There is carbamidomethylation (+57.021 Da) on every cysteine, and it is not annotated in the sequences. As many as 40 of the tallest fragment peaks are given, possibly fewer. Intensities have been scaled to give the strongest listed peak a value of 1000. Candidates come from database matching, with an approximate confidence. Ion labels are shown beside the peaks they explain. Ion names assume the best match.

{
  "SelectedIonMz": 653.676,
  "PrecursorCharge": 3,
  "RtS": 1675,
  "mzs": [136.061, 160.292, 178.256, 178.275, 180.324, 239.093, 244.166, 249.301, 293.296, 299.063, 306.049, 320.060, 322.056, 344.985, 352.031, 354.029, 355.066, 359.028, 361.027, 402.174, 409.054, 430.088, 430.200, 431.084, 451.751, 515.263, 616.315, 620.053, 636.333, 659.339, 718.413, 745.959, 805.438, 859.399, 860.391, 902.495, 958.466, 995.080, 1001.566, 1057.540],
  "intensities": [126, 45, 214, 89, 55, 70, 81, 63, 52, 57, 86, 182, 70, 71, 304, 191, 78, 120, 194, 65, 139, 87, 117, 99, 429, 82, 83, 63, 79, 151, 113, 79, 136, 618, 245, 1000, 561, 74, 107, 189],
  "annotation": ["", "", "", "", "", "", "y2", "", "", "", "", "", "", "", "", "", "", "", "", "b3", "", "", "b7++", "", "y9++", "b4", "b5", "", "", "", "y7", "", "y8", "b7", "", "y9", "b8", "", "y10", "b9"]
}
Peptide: THYLTQDVVPSTSASKPK
Match confidence: 99%
Molecular formula: C86H139N23O29
Calculated monoisotopic mass: 1958.0109 Da
Explained intensity: 54%
Bond coverage: 9 of 17
Measured neutral mass: 1958.006 Da
Residues the ladder does not order: T1-Y3, Q6-D7, T12-K16, P17-K18

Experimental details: Sample origin: Mus musculus. The sample: material: testis; time: adult; extract: 80S ribosome (monosome) proteins. enzyme=trypsin. Note that the data were acquired on Orbitrap Fusion Lumos with HCD fragmentation.